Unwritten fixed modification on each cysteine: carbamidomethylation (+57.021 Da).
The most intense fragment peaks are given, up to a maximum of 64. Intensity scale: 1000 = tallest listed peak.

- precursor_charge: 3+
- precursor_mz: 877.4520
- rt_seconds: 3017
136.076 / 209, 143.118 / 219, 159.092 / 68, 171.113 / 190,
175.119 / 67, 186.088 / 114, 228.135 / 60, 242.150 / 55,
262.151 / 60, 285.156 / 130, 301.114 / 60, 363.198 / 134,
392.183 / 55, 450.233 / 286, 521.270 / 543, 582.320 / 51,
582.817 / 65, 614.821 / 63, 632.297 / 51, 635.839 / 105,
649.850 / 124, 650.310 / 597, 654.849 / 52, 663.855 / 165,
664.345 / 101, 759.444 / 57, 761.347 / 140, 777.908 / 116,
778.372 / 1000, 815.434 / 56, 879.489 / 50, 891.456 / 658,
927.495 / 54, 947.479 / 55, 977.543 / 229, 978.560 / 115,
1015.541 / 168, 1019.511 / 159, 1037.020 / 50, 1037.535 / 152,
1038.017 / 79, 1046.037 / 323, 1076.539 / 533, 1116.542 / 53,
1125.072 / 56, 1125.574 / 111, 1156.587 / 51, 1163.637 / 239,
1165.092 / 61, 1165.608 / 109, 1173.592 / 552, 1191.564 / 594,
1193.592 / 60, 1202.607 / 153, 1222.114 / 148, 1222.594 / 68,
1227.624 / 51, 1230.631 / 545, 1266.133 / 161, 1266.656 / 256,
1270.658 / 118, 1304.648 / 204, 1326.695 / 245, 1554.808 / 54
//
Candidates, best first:
1. VAGGPGTPRLAWYLDGQLQEASTSR - confident
Formula: C115H180N34O37 | Theoretical neutral mass: 2629.3249 Da | Bonds covered: 20 of 24 | Observed mass: 2629.334 Da
Fragment ions: 136.076 -> immonium Y; 143.118 -> a2; 159.092 -> immonium W; 171.113 -> b2; 175.119 -> y1; 186.088 -> int(GQ); 228.135 -> b3; 242.150 -> int(QL); 262.151 -> y2; 285.156 -> b4; 301.114 -> int(DGQ); 363.198 -> y3; 392.183 -> int(YLD); 450.233 -> y4; 521.270 -> y5; 582.320 -> b12^2; 582.817 -> b12^2 iso1; 632.297 -> y6-H2O; 650.310 -> y6; 654.849 -> b13-H2O^2; 663.855 -> b13^2; 761.347 -> y7-NH3; 777.908 -> b15^2; 778.372 -> y7; 891.456 -> y8; 977.543 -> b11; 1019.511 -> y9; 1037.020 -> y18-H2O^2; 1037.535 -> y18-NH3^2; 1046.037 -> y18^2; 1076.539 -> y10; 1125.072 -> y20^2; 1125.574 -> b22-H2O^2; 1163.637 -> b12; 1165.092 -> y21-NH3^2; 1173.592 -> y21^2; 1191.564 -> y11; 1193.592 -> y22-NH3^2; 1222.114 -> y23-NH3^2; 1230.631 -> y23^2; 1266.133 -> y24^2; 1304.648 -> y12; 1326.695 -> b13; 1554.808 -> b15

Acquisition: Species: Homo sapiens. Digestion was done with trypsin. The data were collected using HCD fragmentation.